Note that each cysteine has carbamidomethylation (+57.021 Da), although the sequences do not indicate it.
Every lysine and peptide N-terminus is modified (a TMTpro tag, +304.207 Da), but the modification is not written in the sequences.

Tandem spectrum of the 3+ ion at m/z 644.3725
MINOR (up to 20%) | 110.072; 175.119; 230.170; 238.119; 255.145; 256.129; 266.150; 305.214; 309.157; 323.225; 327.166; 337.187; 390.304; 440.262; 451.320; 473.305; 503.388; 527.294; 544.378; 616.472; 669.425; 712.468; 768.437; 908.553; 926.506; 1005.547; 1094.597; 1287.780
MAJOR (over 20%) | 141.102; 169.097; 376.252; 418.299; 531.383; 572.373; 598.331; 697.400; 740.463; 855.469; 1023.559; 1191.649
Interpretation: APVPAPAPASAVASPAPR
Conf.: 99%
Modified residues: only the fixed ones; Precursor mass error: -0.2 ppm; Intensity explained: 73%; Bond coverage: 15 of 17; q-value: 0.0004; Source protein: Coiled-coil-helix-coiled-coil-helix domain-containing protein 2 (CHCHD2, A0A9F2QXB9); Residues: 32-49; Observed mass: 1930.096 Da
Explained peaks: {"y1": 175.119, "y4": 440.262, "y5": 527.294, "y6": 598.331, "y7": 697.400, "y8": 768.437, "y9": 855.469, "y10": 926.506, "y11": 1023.559, "y12": 1094.597, "y13": 1191.649, "b1": 376.252, "b2": 473.305, "b3": 572.373, "b4": 669.425, "b5": 740.463, "b7": 908.553, "y2-NH3": 255.145, "y11-H2O": 1005.547, "a3": 544.378, "a5": 712.468, "internal-PA-CO": 141.102, "internal-PA": 169.097, "internal-PAS-H2O": 238.119, "internal-PAS": 256.129, "internal-PAP": 266.150, "internal-APAS": 327.166, "internal-PAPA": 337.187, "intact tag": 305.214}

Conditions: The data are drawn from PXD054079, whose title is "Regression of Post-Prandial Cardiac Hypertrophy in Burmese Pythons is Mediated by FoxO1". organism=Python bivittatus. Peptides were produced with trypsin as the protease. Acquisition instrument: Q Exactive HF-X. Peaks come from MaxQuant's processed lists, in which most multiply charged fragments are given as 1+.